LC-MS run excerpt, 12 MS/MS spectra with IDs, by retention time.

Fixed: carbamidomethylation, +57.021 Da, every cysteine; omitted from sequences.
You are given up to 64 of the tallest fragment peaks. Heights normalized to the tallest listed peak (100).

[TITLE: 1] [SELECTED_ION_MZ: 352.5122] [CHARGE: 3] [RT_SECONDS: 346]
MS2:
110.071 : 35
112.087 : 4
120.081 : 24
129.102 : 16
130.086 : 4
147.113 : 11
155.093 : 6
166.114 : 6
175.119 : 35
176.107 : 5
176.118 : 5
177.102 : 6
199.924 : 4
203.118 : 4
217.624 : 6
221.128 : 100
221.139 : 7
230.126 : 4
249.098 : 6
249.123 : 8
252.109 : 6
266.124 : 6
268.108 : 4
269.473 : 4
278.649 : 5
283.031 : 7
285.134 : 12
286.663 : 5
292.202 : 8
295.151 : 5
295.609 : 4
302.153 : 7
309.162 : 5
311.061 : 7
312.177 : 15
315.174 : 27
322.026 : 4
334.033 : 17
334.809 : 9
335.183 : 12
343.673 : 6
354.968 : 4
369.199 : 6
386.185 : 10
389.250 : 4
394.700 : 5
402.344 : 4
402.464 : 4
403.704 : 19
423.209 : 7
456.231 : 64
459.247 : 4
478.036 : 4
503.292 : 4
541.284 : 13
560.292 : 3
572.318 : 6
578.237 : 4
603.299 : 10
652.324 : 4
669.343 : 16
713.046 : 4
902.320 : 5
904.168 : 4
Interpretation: TFHQTQHR picked at isotope +1
Match confidence: 99%
Not ruled out: none in contention
Elemental formula: C45H67N17O13
Cleavages seen: 5 of 7
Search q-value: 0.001
Order taken from the database: T1-F2, T5-Q6
Fragment assignments:
175.119 y1
312.177 y2
541.284 y4
669.343 y5
403.704 y6++
269.473 y6+++
249.123 b2
386.185 b3
295.151 y2-NH3
423.209 y3-NH3
394.700 y6-H2O++
221.128 a2
266.124 int(HQ)
285.134 int(FH)
110.071 imm. H
112.087 imm. R-NH3
120.081 imm. F

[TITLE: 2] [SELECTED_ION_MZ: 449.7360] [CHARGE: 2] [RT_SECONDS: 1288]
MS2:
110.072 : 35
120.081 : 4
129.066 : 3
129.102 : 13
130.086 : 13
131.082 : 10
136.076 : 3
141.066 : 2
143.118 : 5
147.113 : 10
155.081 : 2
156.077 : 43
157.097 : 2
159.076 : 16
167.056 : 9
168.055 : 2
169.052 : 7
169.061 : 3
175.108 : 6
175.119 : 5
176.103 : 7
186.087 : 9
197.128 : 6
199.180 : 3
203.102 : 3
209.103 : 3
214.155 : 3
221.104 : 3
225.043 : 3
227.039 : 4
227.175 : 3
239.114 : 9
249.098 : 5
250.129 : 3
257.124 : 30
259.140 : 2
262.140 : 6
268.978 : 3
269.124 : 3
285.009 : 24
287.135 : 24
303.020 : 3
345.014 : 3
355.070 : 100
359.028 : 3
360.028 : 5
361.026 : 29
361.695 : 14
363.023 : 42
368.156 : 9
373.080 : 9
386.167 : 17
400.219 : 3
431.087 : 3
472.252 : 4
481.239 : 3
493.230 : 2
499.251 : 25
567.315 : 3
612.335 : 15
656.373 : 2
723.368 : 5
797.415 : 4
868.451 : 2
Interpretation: TGQIIETH
Match confidence: 99%
Not ruled out: none in contention
Elemental formula: C38H63N11O14
Cleavages seen: 7 of 7
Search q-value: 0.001
Order taken from the database: none
Fragment assignments:
156.077 y1
257.124 y2
386.167 y3
499.251 y4
250.129 y4++
612.335 y5
797.415 y7
159.076 b2
287.135 b3
400.219 b4
239.114 y2-H2O
368.156 y3-H2O
481.239 y4-H2O
723.368 y6-NH3
361.695 y6-H2O++
141.066 b2-H2O
269.124 b3-H2O
131.082 a2
259.140 a3
186.087 int(GQ)
199.180 int(II-CO)
227.175 int(II)
110.072 imm. H

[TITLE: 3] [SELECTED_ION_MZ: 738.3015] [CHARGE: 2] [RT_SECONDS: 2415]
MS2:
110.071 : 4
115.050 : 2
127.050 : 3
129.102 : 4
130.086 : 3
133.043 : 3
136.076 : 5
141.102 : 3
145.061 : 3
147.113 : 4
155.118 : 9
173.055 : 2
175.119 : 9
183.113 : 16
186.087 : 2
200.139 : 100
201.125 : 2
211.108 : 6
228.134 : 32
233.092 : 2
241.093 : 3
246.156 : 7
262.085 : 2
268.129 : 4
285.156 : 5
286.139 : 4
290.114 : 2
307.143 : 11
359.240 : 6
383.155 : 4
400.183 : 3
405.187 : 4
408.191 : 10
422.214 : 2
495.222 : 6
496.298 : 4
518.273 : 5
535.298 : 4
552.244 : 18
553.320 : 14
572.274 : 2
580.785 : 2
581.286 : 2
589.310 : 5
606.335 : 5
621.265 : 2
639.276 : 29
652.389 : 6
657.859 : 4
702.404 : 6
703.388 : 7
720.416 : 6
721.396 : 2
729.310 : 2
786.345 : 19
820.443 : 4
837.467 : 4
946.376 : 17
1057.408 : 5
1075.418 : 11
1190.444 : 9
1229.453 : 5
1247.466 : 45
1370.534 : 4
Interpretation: NLGDECFSGSTCK picked at isotope +1
Match confidence: 99%
Not ruled out: none in contention
Elemental formula: C58H91N17O24S2
Cleavages seen: 11 of 12
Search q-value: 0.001
Order taken from the database: N1-L2
Fragment assignments:
147.113 y1
307.143 y2
408.191 y3
495.222 y4
552.244 y5
639.276 y6
786.345 y7
946.376 y8
1075.418 y9
1190.444 y10
1247.466 y11
228.134 b2
285.156 b3
400.183 b4
129.102 y1-H2O
130.086 y1-NH3
290.114 y2-NH3
621.265 y6-H2O
1057.408 y9-H2O
1229.453 y11-H2O
211.108 b2-NH3
268.129 b3-NH3
383.155 b4-NH3
200.139 a2
127.050 int(SG-H2O)
145.061 int(SG)
173.055 int(GD)
262.085 int(TC)
286.139 int(LGD)
133.043 imm. C(cam)

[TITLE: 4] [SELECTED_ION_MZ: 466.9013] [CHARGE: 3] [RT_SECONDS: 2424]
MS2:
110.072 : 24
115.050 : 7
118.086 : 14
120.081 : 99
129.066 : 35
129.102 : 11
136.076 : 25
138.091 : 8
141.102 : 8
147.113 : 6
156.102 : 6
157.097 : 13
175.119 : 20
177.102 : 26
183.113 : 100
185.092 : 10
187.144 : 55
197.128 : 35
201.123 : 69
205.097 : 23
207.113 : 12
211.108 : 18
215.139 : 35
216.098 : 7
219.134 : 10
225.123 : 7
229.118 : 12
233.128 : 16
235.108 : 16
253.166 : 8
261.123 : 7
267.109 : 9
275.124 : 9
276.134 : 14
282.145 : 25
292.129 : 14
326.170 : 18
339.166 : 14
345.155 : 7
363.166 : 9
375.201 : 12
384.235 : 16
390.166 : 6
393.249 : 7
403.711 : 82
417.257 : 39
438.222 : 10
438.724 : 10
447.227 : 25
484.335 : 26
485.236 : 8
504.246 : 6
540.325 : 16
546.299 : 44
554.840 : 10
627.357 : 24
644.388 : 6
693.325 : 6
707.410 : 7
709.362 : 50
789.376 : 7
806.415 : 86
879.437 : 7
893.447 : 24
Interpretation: EVAGFSPYEK[+114.0429]R picked at isotope +2
Match confidence: 99%
Not ruled out: none in contention
Elemental formula: C62H93N17O20
Cleavages seen: 7 of 10
Order taken from the database: E1-V2, A3-F5
Fragment assignments:
175.119 y1
417.257 y2
546.299 y3
709.362 y4
806.415 y5
403.711 y5++
893.447 y6
447.227 y6++
229.118 b2
504.246 b5
438.222 y6-H2O++
211.108 b2-H2O
282.145 b3-H2O
339.166 b4-H2O
201.123 a2
129.066 int(AG)
157.097 int(SP-CO)
177.102 int(GF-CO)
185.092 int(SP)
205.097 int(GF)
207.113 int(FS-CO)
233.128 int(PY-CO)
235.108 int(FS)
261.123 int(PY)
276.134 int(AGF)
292.129 int(GFS)
363.166 int(AGFS)
375.201 int(VAGF)
390.166 int(PYE)
120.081 imm. F
136.076 imm. Y
438.724 y6-H2O++ iso1

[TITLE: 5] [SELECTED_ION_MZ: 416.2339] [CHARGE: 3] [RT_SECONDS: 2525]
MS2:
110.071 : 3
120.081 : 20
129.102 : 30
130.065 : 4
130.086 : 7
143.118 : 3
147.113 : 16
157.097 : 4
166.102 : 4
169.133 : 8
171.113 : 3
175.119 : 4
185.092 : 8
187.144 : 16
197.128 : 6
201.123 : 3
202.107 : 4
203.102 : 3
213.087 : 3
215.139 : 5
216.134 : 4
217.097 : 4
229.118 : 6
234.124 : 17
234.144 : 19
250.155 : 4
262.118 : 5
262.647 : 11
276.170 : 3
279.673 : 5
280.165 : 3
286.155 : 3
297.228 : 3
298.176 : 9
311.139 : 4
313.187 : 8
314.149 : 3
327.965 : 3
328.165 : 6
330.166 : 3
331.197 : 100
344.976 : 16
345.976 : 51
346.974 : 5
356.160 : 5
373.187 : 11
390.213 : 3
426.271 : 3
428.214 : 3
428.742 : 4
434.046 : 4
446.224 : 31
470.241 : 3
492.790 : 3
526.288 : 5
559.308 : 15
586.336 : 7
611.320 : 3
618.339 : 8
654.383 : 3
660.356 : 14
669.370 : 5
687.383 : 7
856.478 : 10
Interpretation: NFKPVTIDPSK picked at isotope +1
Match confidence: 99%
Not ruled out: none in contention
Elemental formula: C57H92N14O17
Cleavages seen: 8 of 10
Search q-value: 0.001
Order taken from the database: N1-F2, P4-V5
Fragment assignments:
147.113 y1
234.144 y2
331.197 y3
166.102 y3++
446.224 y4
559.308 y5
660.356 y6
856.478 y8
428.742 y8++
492.790 y9++
262.118 b2
390.213 b3
586.336 b5
687.383 b6
129.102 y1-H2O
130.086 y1-NH3
216.134 y2-H2O
313.187 y3-H2O
157.097 y3-H2O++
428.214 y4-H2O
373.187 b3-NH3
470.241 b4-NH3
669.370 b6-H2O
234.124 a2
169.133 int(PV-CO)
185.092 int(PS)
187.144 int(TI-CO)
197.128 int(PV)
201.123 int(VT)
213.087 int(DP)
215.139 int(TI)
229.118 int(ID)
276.170 int(FK)
280.165 int(PVT-H2O)
298.176 int(PVT)
330.166 int(TID)
426.271 int(KPVT)
526.288 int(PVTID)
120.081 imm. F

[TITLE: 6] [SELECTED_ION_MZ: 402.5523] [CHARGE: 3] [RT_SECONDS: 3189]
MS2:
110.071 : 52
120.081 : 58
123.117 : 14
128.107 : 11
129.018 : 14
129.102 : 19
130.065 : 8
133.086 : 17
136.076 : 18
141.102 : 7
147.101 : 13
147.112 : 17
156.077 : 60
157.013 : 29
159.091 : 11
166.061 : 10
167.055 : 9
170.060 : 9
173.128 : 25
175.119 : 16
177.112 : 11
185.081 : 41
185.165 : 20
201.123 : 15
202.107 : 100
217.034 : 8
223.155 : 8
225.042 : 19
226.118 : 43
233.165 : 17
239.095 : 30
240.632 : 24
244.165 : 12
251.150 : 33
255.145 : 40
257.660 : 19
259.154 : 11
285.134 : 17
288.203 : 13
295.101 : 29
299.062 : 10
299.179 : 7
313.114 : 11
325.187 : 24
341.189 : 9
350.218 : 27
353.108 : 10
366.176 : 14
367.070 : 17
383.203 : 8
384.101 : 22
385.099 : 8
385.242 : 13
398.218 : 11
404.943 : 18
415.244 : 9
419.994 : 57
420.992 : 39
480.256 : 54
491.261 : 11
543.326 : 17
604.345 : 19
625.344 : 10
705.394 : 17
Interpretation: VLHFQTPQVH
Match confidence: 99%
Not ruled out: none in contention
Elemental formula: C56H84N16O14
Cleavages seen: 6 of 9
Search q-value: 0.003
Order taken from the database: V1-H3, F4-Q5
Fragment assignments:
156.077 y1
255.145 y2
383.203 y3
480.256 y4
240.632 y4++
350.218 b3
625.344 b5
366.176 y3-NH3
185.165 a2
325.187 int(PQV)
398.218 int(LHF)
110.071 imm. H
120.081 imm. F

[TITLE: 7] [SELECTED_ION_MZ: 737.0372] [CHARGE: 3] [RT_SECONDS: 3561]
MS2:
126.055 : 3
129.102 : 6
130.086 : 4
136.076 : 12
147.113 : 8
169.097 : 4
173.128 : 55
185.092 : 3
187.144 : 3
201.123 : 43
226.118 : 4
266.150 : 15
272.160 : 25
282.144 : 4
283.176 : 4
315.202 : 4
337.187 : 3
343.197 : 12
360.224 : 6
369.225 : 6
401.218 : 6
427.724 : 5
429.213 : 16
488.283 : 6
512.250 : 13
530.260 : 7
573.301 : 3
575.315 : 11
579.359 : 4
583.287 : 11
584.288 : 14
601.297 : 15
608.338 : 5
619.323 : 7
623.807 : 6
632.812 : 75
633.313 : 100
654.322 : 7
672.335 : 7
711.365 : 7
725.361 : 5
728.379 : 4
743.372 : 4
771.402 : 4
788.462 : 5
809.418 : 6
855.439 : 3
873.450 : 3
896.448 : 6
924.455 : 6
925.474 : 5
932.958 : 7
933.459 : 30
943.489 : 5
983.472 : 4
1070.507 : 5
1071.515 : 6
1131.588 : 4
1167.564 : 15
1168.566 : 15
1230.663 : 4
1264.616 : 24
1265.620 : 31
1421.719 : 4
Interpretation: TVAAPPAYTAPPSSSAYSGAGGVK picked at isotope +2
Match confidence: 99%
Not ruled out: none in contention
Elemental formula: C98H151N25O33
Cleavages seen: 15 of 23
Order taken from the database: T1-V2, P5-A7, T9-A10, A16-Y17, G19-A20, G21-V23
Fragment assignments:
147.113 y1
360.224 y4
488.283 y6
575.315 y7
809.418 y9
896.448 y10
983.472 y11
1070.507 y12
1167.564 y13
584.288 y13++
1264.616 y14
632.812 y14++
932.958 y20++
201.123 b2
272.160 b3
343.197 b4
608.338 b7
771.402 b8
943.489 b10
129.102 y1-H2O
130.086 y1-NH3
623.807 y14-H2O++
925.474 b10-H2O
173.128 a2
315.202 a4
169.097 int(AP)
185.092 int(PS)
266.150 int(APP)
282.144 int(PPS)
337.187 int(AAPP)
429.213 int(PPAY)
530.260 int(PPAYT)
601.297 int(PPAYTA)
136.076 imm. Y
633.313 y14++ iso1
933.459 y20++ iso1
1071.515 y12 iso1
1168.566 y13 iso1
1265.620 y14 iso1

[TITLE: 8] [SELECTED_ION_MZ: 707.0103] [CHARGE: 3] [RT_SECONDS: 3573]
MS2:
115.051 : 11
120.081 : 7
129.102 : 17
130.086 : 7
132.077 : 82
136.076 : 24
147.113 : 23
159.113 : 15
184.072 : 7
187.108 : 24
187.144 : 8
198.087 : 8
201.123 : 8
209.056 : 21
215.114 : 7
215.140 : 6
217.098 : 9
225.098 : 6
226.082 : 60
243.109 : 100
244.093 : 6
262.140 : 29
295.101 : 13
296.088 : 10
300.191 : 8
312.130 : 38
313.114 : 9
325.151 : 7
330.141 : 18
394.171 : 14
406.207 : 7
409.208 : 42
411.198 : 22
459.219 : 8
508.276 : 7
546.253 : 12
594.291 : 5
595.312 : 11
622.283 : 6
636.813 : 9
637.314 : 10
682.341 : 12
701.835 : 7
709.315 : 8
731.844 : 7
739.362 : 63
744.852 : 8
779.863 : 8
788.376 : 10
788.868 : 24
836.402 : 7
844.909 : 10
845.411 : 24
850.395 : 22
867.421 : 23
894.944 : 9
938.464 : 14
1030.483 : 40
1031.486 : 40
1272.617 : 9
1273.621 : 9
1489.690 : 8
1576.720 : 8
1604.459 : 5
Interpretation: NQSVLSSEK[+114.0429]YQGSSVFDK picked at isotope +2
Match confidence: 99%
Not ruled out: none in contention
Elemental formula: C90H141N25O34
Cleavages seen: 15 of 17
Order taken from the database: N1-Q2, S7-E8
Fragment assignments:
147.113 y1
262.140 y2
409.208 y3
508.276 y4
595.312 y5
682.341 y6
739.362 y7
867.421 y8
1030.483 y9
1272.617 y10
636.813 y10++
744.852 y12++
788.376 y13++
844.909 y14++
243.109 b2
330.141 b3
129.102 y1-H2O
130.086 y1-NH3
850.395 y8-NH3
836.402 y14-NH3++
225.098 b2-H2O
226.082 b2-NH3
312.130 b3-H2O
313.114 b3-NH3
411.198 b4-H2O
215.114 a2
159.113 int(SV-CO)
187.108 int(SV)
201.123 int(LS)
300.191 int(SVL)
406.207 int(K[+114.0429]Y)
459.219 int(SEK[+114.0429])
546.253 int(SSEK[+114.0429])
622.283 int(SEK[+114.0429]Y)
120.081 imm. F
136.076 imm. Y
637.314 y10++ iso1
845.411 y14++ iso1
1031.486 y9 iso1
1273.621 y10 iso1

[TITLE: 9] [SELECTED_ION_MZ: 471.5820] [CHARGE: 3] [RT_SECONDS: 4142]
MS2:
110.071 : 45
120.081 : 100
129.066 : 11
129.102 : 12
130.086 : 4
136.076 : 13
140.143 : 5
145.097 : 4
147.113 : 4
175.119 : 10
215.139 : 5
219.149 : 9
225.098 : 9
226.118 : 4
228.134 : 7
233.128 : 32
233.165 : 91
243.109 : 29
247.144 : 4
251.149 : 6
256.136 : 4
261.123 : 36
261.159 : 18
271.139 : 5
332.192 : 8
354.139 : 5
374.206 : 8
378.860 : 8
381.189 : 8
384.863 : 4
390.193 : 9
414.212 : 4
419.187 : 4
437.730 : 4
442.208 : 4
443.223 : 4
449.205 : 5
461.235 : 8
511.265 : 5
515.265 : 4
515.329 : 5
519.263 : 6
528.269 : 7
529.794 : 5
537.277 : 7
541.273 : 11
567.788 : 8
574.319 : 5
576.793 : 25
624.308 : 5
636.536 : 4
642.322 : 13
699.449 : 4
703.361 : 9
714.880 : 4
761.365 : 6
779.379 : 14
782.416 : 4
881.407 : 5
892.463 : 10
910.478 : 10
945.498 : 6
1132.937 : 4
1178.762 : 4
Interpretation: FIPYLHTGLQHS
Match confidence: 99%
Not ruled out: none in contention
Elemental formula: C67H97N17O17
Cleavages seen: 7 of 11
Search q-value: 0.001
Order taken from the database: F1-I2, G8-Q10, H11-S12
Fragment assignments:
243.109 y2
541.273 y5
271.139 y5++
642.322 y6
779.379 y7
390.193 y7++
892.463 y8
528.269 y9++
576.793 y10++
384.863 y10+++
261.159 b2
225.098 y2-H2O
354.139 y3-NH3
624.308 y6-H2O
761.365 y7-H2O
381.189 y7-H2O++
437.730 y8-H2O++
519.263 y9-H2O++
567.788 y10-H2O++
233.165 a2
233.128 int(PY-CO)
251.149 int(LH)
261.123 int(PY)
374.206 int(IPY)
414.212 int(YLH)
511.265 int(PYLH)
110.071 imm. H
120.081 imm. F
136.076 imm. Y

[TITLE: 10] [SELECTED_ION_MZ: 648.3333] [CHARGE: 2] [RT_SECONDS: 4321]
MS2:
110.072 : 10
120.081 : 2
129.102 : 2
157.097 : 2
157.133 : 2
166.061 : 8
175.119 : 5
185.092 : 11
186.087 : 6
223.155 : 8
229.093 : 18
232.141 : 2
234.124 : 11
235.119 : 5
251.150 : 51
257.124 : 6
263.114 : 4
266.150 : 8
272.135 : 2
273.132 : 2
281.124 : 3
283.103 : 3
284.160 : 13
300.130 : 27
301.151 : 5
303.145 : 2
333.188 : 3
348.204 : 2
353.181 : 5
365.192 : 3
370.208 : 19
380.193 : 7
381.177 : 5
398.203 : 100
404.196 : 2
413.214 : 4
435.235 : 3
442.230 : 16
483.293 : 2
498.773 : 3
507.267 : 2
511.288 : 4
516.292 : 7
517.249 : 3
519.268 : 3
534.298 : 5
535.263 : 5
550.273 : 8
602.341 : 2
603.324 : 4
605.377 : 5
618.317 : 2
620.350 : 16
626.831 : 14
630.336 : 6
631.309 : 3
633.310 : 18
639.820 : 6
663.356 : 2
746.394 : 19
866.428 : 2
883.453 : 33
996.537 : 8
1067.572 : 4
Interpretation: [+43.0058]-GQAIHINWTGR
Match confidence: 85%
Not ruled out: none in contention
Elemental formula: C56H86N20O16
Cleavages seen: 9 of 10
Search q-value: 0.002
Order taken from the database: G1-Q2
Fragment assignments:
175.119 y1
232.141 y2
333.188 y3
519.268 y4
633.310 y5
746.394 y6
883.453 y7
442.230 y7++
996.537 y8
498.773 y8++
1067.572 y9
229.093 b2
300.130 b3
413.214 b4
550.273 b5
663.356 b6
866.428 y7-NH3
283.103 b3-NH3
272.135 a3
639.820 precursor-NH3++
365.192 int(HIN)
110.072 imm. H

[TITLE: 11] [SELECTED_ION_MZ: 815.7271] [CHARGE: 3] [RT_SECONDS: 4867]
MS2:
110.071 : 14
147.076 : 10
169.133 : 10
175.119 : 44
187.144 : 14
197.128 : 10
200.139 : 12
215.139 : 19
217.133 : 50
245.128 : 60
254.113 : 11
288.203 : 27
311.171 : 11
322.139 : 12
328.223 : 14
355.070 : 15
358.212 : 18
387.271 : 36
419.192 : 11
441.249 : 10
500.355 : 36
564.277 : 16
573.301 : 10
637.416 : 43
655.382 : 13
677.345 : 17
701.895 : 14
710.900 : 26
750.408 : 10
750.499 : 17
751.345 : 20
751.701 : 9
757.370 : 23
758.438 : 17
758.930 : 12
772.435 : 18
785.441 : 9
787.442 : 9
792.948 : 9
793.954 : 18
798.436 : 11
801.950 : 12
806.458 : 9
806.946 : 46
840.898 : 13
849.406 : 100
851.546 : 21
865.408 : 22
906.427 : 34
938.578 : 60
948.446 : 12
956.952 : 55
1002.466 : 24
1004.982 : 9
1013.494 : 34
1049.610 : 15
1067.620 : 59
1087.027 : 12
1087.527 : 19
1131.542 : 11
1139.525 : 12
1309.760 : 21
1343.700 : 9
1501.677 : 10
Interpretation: SSPFLTNPVFNTHHSETEMLR picked at isotope +1
Match confidence: 99%
Not ruled out: none in contention
Elemental formula: C107H162N30O34S
Cleavages seen: 12 of 20
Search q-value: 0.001
Order taken from the database: P8-V9, F10-T12, S15-M19
Fragment assignments:
175.119 y1
288.203 y2
865.408 y7
1002.466 y8
1139.525 y9
1501.677 y12
751.345 y12++
849.406 y14++
906.427 y15++
956.952 y16++
1013.494 y17++
1087.027 y18++
757.370 y19+++
419.192 b4
840.898 y14-NH3++
948.446 y16-NH3++
1004.982 y17-NH3++
254.113 b3-H2O
147.076 a2
311.171 int(NPV)
358.212 int(PFL)
573.301 int(PFLTN)
110.071 imm. H
1087.527 y18++ iso1

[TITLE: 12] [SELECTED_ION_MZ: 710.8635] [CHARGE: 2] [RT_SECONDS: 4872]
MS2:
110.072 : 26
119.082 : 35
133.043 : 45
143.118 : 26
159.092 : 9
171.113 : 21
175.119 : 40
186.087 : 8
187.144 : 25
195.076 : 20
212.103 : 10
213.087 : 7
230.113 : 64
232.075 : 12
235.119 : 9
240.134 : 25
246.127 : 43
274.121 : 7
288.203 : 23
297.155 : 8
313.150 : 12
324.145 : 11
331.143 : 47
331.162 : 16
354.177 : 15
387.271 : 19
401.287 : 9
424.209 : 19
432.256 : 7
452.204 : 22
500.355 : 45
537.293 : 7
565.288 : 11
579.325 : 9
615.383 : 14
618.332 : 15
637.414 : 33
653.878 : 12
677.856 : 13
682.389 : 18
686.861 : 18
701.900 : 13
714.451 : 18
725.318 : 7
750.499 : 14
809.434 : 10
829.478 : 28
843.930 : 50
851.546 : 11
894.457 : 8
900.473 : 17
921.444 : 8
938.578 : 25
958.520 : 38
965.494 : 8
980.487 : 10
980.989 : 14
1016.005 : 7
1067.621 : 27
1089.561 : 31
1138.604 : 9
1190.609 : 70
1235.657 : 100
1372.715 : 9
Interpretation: TQTMEDVDVILR picked at isotope +1
Match confidence: 99%
Not ruled out: none in contention
Elemental formula: C59H102N16O22S
Cleavages seen: 10 of 11
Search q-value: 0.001
Order taken from the database: T1-Q2
Fragment assignments:
175.119 y1
288.203 y2
401.287 y3
500.355 y4
615.383 y5
714.451 y6
829.478 y7
958.520 y8
1089.561 y9
1190.609 y10
230.113 b2
331.162 b3
212.103 b2-H2O
213.087 b2-NH3
313.150 b3-H2O

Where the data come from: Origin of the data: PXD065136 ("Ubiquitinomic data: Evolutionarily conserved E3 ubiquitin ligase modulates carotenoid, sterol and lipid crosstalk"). organism=Phaffia rhodozyma. The study asks how the E3 ubiquitin ligase PTR1 regulates carotenoid, sterol and lipid metabolism in the astaxanthin-producing yeast Xanthophyllomyces dendrorhous. Ubiquitinated peptides from wild-type strain CBS 6938 cells were compared with those from a PTR1-disrupted mutant. Sample details: strain: CBS 6938; genotype: wild type; material: cells; time: 12 h culture; extract: K-ε-GG ubiquitin remnant peptide enrichment. The protease here was trypsin. Spectra from Q Exactive HF-X, fragmentation method HCD.